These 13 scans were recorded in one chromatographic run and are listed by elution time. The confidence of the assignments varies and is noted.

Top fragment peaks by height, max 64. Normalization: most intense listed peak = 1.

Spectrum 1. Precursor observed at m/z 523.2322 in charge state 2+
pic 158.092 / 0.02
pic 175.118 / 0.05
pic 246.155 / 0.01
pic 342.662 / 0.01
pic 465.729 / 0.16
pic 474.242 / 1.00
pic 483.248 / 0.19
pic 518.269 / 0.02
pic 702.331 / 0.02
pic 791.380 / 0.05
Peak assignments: 175.118: y(1) +R, 246.155: y(2) +A, 518.269: y(5) +ANS, 158.092: y(1)-NH3, 791.380: y(8)-H3PO4, 702.331: b(7)-H3PO4, 474.242: precursor-H3PO4 2+
Possible sequences:
1) RGFS(+79.97)ANSAR 98%
Precursor error: -0.3 ppm
Neutral mass: 1044.450 Da

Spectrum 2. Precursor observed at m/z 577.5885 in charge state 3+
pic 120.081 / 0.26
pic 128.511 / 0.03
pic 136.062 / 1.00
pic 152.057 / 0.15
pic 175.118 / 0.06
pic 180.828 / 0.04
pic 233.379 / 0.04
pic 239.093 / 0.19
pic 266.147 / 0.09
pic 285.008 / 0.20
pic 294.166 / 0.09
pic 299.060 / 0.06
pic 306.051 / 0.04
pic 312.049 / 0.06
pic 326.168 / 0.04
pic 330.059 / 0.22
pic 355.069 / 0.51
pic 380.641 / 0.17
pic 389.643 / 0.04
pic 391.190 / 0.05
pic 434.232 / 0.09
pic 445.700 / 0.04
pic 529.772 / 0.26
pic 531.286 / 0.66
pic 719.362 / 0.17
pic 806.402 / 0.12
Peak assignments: 175.118: y(1) +R, 434.232: y(4) +SAT, 531.286: y(5) +P, 266.147: y(5) 2+, 719.362: y(7) +ST, 806.402: y(8) +S, 294.166: b(2) +RH, 389.643: b(6) 2+, 380.641: b(6)-H2O 2+, 120.081: imm(F)
Possible sequences:
1) RHS(+79.97)SETFSSTPSATR 45%
2) RHSS(+79.97)ETFSSTPSATR 35%
3) RHSSET(+79.97)FSSTPSATR 15%
The fragments leave the site open.
Protein: Insulin receptor substrate 1 (IRS1, P35568)
Position in protein: 1098-1112
Neutral mass: 1729.744 Da

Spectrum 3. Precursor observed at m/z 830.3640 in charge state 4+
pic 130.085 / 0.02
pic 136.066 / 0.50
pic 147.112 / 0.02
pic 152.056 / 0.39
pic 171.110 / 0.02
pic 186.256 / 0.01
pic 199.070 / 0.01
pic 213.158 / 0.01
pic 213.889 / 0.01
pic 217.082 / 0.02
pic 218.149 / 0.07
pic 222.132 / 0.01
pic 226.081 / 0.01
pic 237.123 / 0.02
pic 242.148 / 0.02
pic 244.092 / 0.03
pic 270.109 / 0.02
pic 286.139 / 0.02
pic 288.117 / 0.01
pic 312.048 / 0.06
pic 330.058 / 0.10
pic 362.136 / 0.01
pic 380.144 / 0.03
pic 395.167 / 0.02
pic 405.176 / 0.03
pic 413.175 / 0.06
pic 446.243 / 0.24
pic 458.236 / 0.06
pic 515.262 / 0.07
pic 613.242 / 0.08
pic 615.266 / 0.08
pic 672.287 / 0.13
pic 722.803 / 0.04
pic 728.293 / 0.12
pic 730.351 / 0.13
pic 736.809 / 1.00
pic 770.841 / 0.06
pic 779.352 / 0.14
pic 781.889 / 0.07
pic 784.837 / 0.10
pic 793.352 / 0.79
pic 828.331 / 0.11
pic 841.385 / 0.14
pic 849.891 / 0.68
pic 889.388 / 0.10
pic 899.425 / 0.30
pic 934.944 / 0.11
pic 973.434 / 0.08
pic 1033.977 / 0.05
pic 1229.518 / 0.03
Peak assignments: 147.112: y(1) +K, 218.149: y(2) +A, 446.243: y(4) +PM, 613.242: y(5) +S(+79.97), 828.331: y(7) +SQ, 413.175: b(4), 889.388: b(8), 1229.518: b(11) +PNE, 615.266: b(11) 2+, 672.287: b(12) 2+ +N, 736.809: b(13) 2+ +E, 793.352: b(14) 2+ +I, 849.891: b(15) 2+ +L, 899.425: b(16) 2+ +V, 934.944: b(17) 2+ +A, 130.085: y(1)-NH3, 515.262: y(5)-H3PO4, 730.351: y(7)-H3PO4, 973.434: y(9)-H3PO4, 395.167: b(4)-H2O, 728.293: b(13)-NH3 2+, 784.837: b(14)-NH3 2+, 841.385: b(15)-NH3 2+, 1033.977: b(19)-H2O 2+, 171.110: internal VA, 199.070: internal DT-H2O, 213.158: internal LV, 217.082: internal DT, 226.081: internal NE-H2O, 244.092: internal NE, 270.109: internal ADT-H2O, 286.139: internal VAD, 288.117: internal ADT, 362.136: internal DTY-H2O, 380.144: internal DTY
Possible sequences:
1) SSTHPQHNPNENEILVADTYDQSQS(+79.97)PMAK 98%
Precursor error: -0.8 ppm
Protein: DNA endonuclease RBBP8 (RBBP8, Q99708)
Position in protein: 209-237
Neutral mass: 3317.427 Da

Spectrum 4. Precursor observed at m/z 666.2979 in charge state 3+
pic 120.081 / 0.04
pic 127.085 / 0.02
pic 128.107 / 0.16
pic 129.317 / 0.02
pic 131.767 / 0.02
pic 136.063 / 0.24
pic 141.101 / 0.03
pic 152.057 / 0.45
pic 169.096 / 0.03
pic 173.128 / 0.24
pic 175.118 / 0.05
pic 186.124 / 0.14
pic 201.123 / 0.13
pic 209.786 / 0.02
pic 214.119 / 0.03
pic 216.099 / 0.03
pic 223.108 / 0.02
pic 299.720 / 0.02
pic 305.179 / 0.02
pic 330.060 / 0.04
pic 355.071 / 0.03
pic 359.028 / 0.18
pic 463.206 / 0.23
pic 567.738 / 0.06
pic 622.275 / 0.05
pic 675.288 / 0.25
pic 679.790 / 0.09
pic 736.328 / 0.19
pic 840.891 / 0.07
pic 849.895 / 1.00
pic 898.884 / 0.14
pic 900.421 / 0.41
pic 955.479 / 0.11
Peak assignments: 175.118: y(1) +R, 463.206: y(3) +QC(+57.02), 675.288: y(5) +PD, 898.884: y(15) 2+, 201.123: b(2) +VT, 622.275: y(10)-H3PO4 2+, 679.790: y(11)-H3PO4 2+, 736.328: y(12)-H3PO4 2+, 849.895: y(15)-H3PO4 2+, 900.421: y(16)-H3PO4 2+, 173.128: a(2), 216.099: internal TGG
Possible sequences:
1) VTGGLLDRLDDS(+79.97)PDQC(+57.02)R 99%
Precursor error: -0.1 ppm
Protein: Ankyrin-3 (ANK3, Q12955)
Position in protein: 4218-4234
Neutral mass: 1995.872 Da

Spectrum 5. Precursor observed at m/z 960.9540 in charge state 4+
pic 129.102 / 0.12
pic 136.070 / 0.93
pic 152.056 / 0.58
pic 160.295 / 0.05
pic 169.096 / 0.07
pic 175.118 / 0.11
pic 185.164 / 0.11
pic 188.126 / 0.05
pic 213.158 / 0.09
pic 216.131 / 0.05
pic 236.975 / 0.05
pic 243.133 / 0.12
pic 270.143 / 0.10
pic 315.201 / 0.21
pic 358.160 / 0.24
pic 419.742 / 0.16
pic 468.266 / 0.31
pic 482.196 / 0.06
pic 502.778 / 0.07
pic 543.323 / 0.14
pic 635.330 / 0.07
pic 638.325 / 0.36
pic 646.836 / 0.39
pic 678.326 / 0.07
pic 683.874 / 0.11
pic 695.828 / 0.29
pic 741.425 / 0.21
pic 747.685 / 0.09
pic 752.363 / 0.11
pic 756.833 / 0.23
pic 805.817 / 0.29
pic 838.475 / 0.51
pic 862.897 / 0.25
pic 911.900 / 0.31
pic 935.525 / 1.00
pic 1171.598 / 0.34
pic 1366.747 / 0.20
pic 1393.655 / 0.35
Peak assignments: 175.118: y(1) +R, 543.323: y(5), 741.425: y(7) +PT, 838.475: y(8) +P, 419.742: y(8) 2+, 935.525: y(9) +P, 468.266: y(9) 2+, 243.133: b(2) +LE, 358.160: b(3) +D, 1171.598: b(11), 502.778: y(10)-H3PO4 2+, 1366.747: y(14)-H3PO4, 683.874: y(14)-H3PO4 2+, 169.096: internal PA, 270.143: internal PAT, 315.201: internal VSK
Possible sequences:
1) LEDVSKPPAYAYPATPSSHPTS(+79.97)PPPAS(+79.97)PPPTPGITR 30%
2) LEDVSKPPAYAYPAT(+79.97)PSSHPTSPPPAS(+79.97)PPPTPGITR 30%
3) LEDVSKPPAYAYPATPS(+79.97)SHPTSPPPAS(+79.97)PPPTPGITR 10%
4) LEDVSKPPAYAYPATPSS(+79.97)HPTSPPPAS(+79.97)PPPTPGITR 10%
The fragments leave the site open.
Neutral mass: 3839.787 Da

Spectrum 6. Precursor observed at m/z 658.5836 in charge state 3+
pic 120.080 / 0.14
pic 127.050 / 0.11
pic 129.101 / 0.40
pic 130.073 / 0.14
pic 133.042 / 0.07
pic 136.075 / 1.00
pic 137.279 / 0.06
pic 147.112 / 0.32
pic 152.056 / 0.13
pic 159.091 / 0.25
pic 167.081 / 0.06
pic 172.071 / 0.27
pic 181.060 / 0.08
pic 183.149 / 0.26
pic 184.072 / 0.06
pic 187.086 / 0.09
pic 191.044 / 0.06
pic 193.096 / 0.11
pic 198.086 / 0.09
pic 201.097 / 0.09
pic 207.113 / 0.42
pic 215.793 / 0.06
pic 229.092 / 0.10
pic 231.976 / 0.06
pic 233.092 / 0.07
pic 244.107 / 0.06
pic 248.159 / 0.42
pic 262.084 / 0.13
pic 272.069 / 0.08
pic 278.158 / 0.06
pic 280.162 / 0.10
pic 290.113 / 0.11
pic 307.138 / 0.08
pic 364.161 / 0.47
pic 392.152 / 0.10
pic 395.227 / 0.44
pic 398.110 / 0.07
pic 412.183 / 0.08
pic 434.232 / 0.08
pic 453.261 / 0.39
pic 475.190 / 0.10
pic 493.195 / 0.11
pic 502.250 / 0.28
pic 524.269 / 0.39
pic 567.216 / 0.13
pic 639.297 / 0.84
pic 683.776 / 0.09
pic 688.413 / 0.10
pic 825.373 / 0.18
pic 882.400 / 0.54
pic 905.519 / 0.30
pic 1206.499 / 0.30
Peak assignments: 147.112: y(1) +K, 248.159: y(2) +T, 395.227: y(3) +F, 524.269: y(4) +E, 639.297: y(5) +D, 825.373: y(6) +W, 882.400: y(7) +G, 172.071: b(3) +GGG, 229.092: b(4) +G, 392.152: b(5) +Y, 493.195: b(6) +T, 129.101: y(1)-H2O, 475.190: b(6)-H2O, 201.097: a(4), 364.161: a(5), 244.107: internal GW, 262.084: internal TC(+57.02), 120.080: imm(F), 133.042: imm(C(cam)), 136.075: imm(Y), 159.091: imm(W)
Possible sequences:
1) GGGGYTC(+57.02)QS(+79.97)GSGWDEFTK 75%
2) GGGGYTC(+57.02)QSGS(+79.97)GWDEFTK 20%
The fragments leave the site open.
Protein: Desmoplakin (DSP, P15924)
Position in protein: 168-185
Neutral mass: 1972.729 Da

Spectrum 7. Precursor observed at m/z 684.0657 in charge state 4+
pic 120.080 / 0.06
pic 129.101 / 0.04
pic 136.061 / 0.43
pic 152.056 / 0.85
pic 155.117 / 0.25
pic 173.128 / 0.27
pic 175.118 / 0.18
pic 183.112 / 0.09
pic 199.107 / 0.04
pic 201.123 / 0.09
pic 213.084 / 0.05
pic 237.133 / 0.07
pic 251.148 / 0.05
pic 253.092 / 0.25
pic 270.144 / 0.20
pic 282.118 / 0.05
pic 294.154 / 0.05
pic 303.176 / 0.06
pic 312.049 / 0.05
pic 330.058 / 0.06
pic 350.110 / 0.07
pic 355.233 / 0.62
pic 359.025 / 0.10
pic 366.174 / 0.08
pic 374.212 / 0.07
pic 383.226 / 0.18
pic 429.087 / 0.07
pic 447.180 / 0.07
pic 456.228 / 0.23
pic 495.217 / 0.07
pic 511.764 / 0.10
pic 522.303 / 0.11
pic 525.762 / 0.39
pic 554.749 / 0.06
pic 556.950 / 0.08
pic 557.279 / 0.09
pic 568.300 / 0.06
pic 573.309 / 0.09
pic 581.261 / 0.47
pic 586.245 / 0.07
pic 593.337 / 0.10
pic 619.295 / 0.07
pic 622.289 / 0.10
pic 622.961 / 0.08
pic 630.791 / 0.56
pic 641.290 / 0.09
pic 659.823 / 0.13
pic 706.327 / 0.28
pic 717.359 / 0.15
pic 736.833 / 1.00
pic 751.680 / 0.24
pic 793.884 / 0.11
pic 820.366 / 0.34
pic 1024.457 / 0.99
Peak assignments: 175.118: y(1) +R, 456.228: y(4) +GSH, 619.295: y(5) +Y, 706.327: y(6) +S, 820.366: y(7) +N, 1024.457: y(9) +GF, 581.261: y(10) 2+ +H, 630.791: y(11) 2+ +V, 736.833: y(13) 2+ +PD, 622.961: y(17) 3+, 751.680: y(21) 3+, 201.123: b(2) +SL, 183.112: b(2)-H2O, 270.144: b(3)-H3PO4, 350.110: b(3)-H2O, 383.226: b(4)-H3PO4, 525.762: b(11)-H3PO4 2+, 622.289: b(12)-H2O 2+, 173.128: a(2), 213.084: internal PD, 237.133: internal VH, 251.148: internal HL, 282.118: internal SGH, 294.154: internal VHG, 120.080: imm(F)
Possible sequences:
1) SLS(+79.97)LSLADSGHLPDVHGFNSYGSHR 45%
2) S(+79.97)LSLSLADSGHLPDVHGFNSYGSHR 35%
3) SLSLSLADS(+79.97)GHLPDVHGFNSYGSHR 5%
4) SLSLS(+79.97)LADSGHLPDVHGFNSYGSHR 5%
The fragments leave the site open.
Protein: Plakophilin-3 (PKP3, Q9Y446)
Position in protein: 283-307
Neutral mass: 2732.234 Da

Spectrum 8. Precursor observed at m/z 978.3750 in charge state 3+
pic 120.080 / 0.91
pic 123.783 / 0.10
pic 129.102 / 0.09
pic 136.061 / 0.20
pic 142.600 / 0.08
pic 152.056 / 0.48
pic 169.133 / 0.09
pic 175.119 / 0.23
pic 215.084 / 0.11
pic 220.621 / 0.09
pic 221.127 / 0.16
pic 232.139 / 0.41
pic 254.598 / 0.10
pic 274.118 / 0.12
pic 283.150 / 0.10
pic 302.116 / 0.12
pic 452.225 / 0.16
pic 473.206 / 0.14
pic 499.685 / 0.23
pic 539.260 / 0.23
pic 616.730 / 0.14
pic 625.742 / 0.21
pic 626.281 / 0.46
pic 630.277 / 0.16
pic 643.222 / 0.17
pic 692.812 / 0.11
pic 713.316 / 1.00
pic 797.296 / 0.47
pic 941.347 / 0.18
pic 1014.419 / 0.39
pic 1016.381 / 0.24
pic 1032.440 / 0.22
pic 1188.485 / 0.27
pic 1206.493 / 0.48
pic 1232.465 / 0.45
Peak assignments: 175.119: y(1) +R, 232.139: y(2) +G, 452.225: y(4) +GY, 539.260: y(5) +S, 626.281: y(6) +S, 713.316: y(7) +S, 643.222: b(5), 1016.381: b(10), 625.742: b(12) 2+ +FS, 473.206: y(9)-H3PO4 2+, 1032.440: y(10)-H3PO4, 1206.493: y(12)-H3PO4, 283.150: b(3)-H3PO4, 797.296: b(7)-H2O, 941.347: b(9)-H2O, 499.685: b(10)-H2O 2+, 1232.465: b(12)-H2O, 616.730: b(12)-H2O 2+, 692.812: b(14)-H3PO4 2+, 120.080: imm(F)
Possible sequences:
1) RGS(+79.97)FDATGSGFSMTFSSSS(+79.97)YSSSGYGR 55%
2) RGS(+79.97)FDATGSGFSMTFSSS(+79.97)SYSSSGYGR 35%
The fragments leave the site open.
Protein: Plectin (PLEC, Q15149)
Position in protein: 4640-4666
Neutral mass: 2932.103 Da

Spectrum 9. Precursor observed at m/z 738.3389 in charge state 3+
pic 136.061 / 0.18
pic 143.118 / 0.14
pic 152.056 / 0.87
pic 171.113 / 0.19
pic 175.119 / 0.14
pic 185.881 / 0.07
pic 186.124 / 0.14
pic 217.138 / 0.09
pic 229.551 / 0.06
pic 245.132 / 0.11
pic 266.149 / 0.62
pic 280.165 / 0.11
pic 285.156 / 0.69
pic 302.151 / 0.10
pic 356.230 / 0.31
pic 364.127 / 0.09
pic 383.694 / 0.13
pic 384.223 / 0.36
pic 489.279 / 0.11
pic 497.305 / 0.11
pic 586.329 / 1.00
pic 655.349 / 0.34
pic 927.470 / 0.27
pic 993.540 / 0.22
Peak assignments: 175.119: y(1) +R, 489.279: y(4) +SNL, 586.329: y(5) +P, 171.113: b(2) +GL, 285.156: b(3) +N, 384.223: b(4) +V, 497.305: b(5) +I, 655.349: y(6)-H3PO4, 993.540: y(9)-H3PO4, 143.118: a(2), 356.230: a(4)
Possible sequences:
1) GLNVIGASDQS(+79.97)PLQS(+79.97)PSNLR 75%
2) GLNVIGAS(+79.97)DQSPLQS(+79.97)PSNLR 15%
The fragments leave the site open.
Protein: Pleckstrin homology domain-containing family A member 5 (PLEKHA5, Q9HAU0)
Position in protein: 923-942
Neutral mass: 2211.995 Da

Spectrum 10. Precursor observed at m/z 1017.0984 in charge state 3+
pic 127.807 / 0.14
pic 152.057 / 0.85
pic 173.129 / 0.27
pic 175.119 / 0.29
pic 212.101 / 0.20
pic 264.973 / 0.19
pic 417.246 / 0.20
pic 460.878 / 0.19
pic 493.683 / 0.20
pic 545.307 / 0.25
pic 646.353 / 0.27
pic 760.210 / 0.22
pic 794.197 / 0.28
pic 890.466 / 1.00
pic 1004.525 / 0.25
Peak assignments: 175.119: y(1) +R, 417.246: y(3) +LE, 545.307: y(4) +Q, 646.353: y(5) +T, 890.466: y(7) +PF, 1004.525: y(8) +N
Possible sequences:
1) S(+79.97)LTTEC(+57.02)HLLDS(+79.97)PGLNC(+57.02)SNPFTQLER 30%
2) SLT(+79.97)TEC(+57.02)HLLDS(+79.97)PGLNC(+57.02)SNPFTQLER 15%
3) SLTT(+79.97)EC(+57.02)HLLDS(+79.97)PGLNC(+57.02)SNPFTQLER 15%
4) SLTTEC(+57.02)HLLDS(+79.97)PGLNC(+57.02)S(+79.97)NPFTQLER 10%
The fragments leave the site open.
Neutral mass: 3048.273 Da

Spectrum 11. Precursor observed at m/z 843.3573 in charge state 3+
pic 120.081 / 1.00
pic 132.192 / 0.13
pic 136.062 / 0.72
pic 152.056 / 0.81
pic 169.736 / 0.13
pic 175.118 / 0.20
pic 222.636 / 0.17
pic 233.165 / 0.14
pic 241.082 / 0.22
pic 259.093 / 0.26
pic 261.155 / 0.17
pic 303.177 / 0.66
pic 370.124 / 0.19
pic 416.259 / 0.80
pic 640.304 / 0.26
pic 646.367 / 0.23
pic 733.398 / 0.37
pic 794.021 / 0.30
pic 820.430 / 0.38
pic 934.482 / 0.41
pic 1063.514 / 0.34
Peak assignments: 175.118: y(1) +R, 303.177: y(3) +GA, 416.259: y(4) +L, 646.367: y(6) +MV, 733.398: y(7) +S, 820.430: y(8) +S, 1063.514: y(10) +EN, 241.082: internal EE-H2O, 259.093: internal EE, 120.081: imm(F)
Possible sequences:
1) FS(+79.97)FLASDTEEEEENSSMVLGAR 50%
2) FSFLAS(+79.97)DTEEEEENSSMVLGAR 25%
3) FSFLASDT(+79.97)EEEEENSSMVLGAR 15%
The fragments leave the site open.
Protein: Histone-lysine N-methyltransferase SETD1A (SETD1A, O15047)
Position in protein: 503-524
Neutral mass: 2527.050 Da

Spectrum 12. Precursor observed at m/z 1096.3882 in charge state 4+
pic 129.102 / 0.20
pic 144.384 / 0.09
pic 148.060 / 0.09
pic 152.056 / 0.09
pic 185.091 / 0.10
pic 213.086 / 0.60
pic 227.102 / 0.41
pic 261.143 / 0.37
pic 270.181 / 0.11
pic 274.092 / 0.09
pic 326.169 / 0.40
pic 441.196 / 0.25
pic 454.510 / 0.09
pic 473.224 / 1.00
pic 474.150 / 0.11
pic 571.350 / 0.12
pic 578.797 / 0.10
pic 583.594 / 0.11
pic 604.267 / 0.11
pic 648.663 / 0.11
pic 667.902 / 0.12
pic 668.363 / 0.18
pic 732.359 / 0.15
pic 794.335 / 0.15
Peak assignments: 148.060: y(1) +E, 261.143: y(2) +L, 473.224: y(4) +PD, 604.267: y(5) +M, 732.359: y(6) +K, 326.169: internal DLP, 441.196: internal PEVD
Possible sequences:
1) FSEM(+15.99)MNNMGGDEDVDLPEVDGADDDS(+79.97)QDS(+79.97)DDEKMPDLE 15%
2) FS(+79.97)EM(+15.99)MNNMGGDEDVDLPEVDGADDDSQDS(+79.97)DDEKMPDLE 15%
3) FS(+79.97)EM(+15.99)MNNMGGDEDVDLPEVDGADDDS(+79.97)QDSDDEKMPDLE 10%
4) FS(+79.97)EMM(+15.99)NNMGGDEDVDLPEVDGADDDS(+79.97)QDSDDEKMPDLE 10%
The fragments leave the site open.
Neutral mass: 4381.524 Da

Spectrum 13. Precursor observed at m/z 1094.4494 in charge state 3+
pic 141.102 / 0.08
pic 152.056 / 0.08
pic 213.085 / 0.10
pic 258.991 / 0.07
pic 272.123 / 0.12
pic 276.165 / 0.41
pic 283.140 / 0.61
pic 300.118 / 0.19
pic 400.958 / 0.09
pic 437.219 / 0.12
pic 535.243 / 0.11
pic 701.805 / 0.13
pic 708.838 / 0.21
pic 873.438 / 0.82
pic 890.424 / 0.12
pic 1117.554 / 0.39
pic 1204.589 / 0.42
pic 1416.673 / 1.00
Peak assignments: 276.165: y(2) +TR, 535.243: y(5) +GSD, 873.438: y(9), 437.219: y(9) 2+, 1117.554: y(11) +PF, 1204.589: y(12) +S, 1416.673: y(14) +PD, 708.838: y(14) 2+, 213.085: internal PD, 300.118: internal PDS
Possible sequences:
1) TC(+57.02)NS(+79.97)PQNSTDS(+79.97)VSDIVPDSPFPGALGSDTR 10%
2) TC(+57.02)NS(+79.97)PQNSTDSVS(+79.97)DIVPDSPFPGALGSDTR 10%
3) TC(+57.02)NS(+79.97)PQNS(+79.97)TDSVSDIVPDSPFPGALGSDTR 10%
4) TC(+57.02)NS(+79.97)PQNST(+79.97)DSVSDIVPDSPFPGALGSDTR 5%
The fragments leave the site open.
Neutral mass: 3280.326 Da

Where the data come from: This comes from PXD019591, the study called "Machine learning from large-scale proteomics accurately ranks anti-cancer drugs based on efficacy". The analysed material came from Homo sapiens. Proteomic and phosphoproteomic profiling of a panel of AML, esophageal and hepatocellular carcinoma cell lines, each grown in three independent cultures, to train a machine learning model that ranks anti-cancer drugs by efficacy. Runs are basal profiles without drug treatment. The sample: material: cancer cell line. Protease for the digest: trypsin. Measurements were performed with Q Exactive Plus as the instrument.